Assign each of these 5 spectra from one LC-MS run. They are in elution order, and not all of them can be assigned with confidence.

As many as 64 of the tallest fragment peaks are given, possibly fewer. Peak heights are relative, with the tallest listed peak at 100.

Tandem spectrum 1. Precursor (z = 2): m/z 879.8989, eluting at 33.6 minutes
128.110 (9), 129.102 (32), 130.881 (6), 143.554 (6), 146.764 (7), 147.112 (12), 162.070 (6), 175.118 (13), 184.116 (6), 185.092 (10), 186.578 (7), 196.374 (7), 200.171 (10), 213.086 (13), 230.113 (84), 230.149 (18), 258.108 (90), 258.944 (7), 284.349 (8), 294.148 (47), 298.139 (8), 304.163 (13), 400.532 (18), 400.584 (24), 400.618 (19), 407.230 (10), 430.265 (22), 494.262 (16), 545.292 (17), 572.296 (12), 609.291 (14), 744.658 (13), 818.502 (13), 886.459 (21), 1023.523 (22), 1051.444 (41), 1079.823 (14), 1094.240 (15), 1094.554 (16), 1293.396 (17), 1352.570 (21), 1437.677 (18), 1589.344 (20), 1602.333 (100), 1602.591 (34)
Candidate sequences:
* [+57.0215]-AELDDAHNQVDSIM[+15.9949]K (0.70)
* another sequence or form (0.30)
Matched peaks:
ion	m/z
y1-H2O	129.102
y1	147.112
a2	230.113
y2-CH4SO	230.149
b2	258.108
y2	294.148
y3	407.230
y4-CH4SO	430.265
y4	494.262
y5-CH4SO	545.292
y5	609.291
y8-CH4SO	886.459
y9-CH4SO	1023.523
b9	1051.444
y10-CH4SO	1094.554
b12	1352.570

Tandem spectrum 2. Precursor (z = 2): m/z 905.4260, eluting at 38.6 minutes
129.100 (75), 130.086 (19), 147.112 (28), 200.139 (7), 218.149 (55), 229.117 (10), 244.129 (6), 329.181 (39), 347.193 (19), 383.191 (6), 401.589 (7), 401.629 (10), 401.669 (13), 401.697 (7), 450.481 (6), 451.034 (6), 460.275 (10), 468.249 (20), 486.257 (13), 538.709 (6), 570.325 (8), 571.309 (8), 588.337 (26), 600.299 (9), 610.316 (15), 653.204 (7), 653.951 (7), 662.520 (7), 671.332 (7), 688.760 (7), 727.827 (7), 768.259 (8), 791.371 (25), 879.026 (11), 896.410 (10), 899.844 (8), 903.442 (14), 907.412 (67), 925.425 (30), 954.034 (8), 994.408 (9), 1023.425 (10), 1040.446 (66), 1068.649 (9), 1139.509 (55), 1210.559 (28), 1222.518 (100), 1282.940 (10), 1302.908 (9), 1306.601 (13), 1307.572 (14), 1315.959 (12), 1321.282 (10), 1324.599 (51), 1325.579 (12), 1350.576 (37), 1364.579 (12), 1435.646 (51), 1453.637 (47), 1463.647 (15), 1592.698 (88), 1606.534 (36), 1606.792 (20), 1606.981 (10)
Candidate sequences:
* LDKENAVDEADQLEAK, carrying a sodium ion in place of a proton (+21.982 Da) at an undetermined site (0.90)
Matched peaks:
ion	m/z
y1-H2O	129.100
y1-NH3	130.086
y1	147.112
y2-H2O	200.139
y2	218.149
b2	229.117
internal DK	244.129
y3-H2O	329.181
y3	347.193
y4	460.275
b4-H2O	468.249
b4	486.257
y5-H2O	570.325
y5-NH3	571.309
y5	588.337
b5	600.299
b6	671.332
y14++	791.371
parent-H2O++	896.410
y8	903.442
b8	907.412
y9-NH3	1023.425
y9	1040.446
y10	1139.509
y11	1210.559
b11	1222.518
y12-H2O	1306.601
y12-NH3	1307.572
y12	1324.599
b12	1350.576
y13	1453.637
b13	1463.647
b14	1592.698

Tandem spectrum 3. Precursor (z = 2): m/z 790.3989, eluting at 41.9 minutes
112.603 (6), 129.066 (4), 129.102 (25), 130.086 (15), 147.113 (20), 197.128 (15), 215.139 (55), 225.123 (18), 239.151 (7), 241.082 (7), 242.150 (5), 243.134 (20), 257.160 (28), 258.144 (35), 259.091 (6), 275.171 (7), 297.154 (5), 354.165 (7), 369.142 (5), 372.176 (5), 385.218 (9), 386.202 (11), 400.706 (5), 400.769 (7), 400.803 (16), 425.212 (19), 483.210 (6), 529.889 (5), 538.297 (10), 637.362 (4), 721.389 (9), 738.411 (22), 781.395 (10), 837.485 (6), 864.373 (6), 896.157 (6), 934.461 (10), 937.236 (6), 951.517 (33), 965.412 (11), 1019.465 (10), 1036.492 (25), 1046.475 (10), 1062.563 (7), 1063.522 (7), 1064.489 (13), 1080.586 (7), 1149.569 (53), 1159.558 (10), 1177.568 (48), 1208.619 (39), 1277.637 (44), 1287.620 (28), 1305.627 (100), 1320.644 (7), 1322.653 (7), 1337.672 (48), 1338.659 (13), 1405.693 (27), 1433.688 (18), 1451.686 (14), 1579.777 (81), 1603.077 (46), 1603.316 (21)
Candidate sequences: unassigned

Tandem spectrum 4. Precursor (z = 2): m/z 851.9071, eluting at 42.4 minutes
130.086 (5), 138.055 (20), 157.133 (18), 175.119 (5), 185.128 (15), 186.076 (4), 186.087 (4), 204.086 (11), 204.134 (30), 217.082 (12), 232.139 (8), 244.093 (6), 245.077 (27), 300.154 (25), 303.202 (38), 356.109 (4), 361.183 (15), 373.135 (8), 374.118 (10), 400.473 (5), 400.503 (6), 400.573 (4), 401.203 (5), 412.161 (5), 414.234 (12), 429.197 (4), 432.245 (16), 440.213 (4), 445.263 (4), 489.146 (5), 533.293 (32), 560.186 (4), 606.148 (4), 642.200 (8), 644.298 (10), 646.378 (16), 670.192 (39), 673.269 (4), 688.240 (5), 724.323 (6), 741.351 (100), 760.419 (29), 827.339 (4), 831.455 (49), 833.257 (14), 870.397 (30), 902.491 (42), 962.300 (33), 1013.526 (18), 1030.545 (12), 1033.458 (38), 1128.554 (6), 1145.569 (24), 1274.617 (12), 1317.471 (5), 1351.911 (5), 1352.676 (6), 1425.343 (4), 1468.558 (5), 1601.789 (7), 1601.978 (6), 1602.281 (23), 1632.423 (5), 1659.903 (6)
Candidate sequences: unidentified

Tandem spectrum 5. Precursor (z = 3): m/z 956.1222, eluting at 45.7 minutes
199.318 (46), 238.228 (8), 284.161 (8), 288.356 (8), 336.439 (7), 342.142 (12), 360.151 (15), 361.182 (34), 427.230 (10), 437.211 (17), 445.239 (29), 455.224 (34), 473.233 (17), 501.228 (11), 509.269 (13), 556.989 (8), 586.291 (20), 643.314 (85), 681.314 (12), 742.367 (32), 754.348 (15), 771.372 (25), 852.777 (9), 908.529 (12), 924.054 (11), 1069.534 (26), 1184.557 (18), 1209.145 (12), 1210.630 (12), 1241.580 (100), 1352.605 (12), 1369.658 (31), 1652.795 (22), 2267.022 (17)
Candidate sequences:
* AGSSGIP[+15.9949]GTTGASGPP[+15.9949]GLQGDIGQQGPQGER (0.30)
* another sequence or form (0.70)
Matched peaks:
ion	m/z
internal GIP[+15.9949]	284.161
b5-H2O	342.142
b5	360.151
y3	361.182
internal IGQQ	427.230
a6	445.239
b6-H2O	455.224
b6	473.233
internal P[+15.9949]GTTGA	501.228
internal PP[+15.9949]GLQ	509.269
b7	586.291
b8	643.314
y7-NH3	754.348
y7	771.372
y10	1069.534
y11	1184.557
y12	1241.580
y13-NH3	1352.605
y13	1369.658
y16	1652.795

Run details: Origin (species): Schistosoma mansoni. The sample: material: esophageal fragment of adult worm; time: adult, 45 days after mouse infection. Protein digestion was performed with trypsin. The mass spectrometer was Q Exactive HF.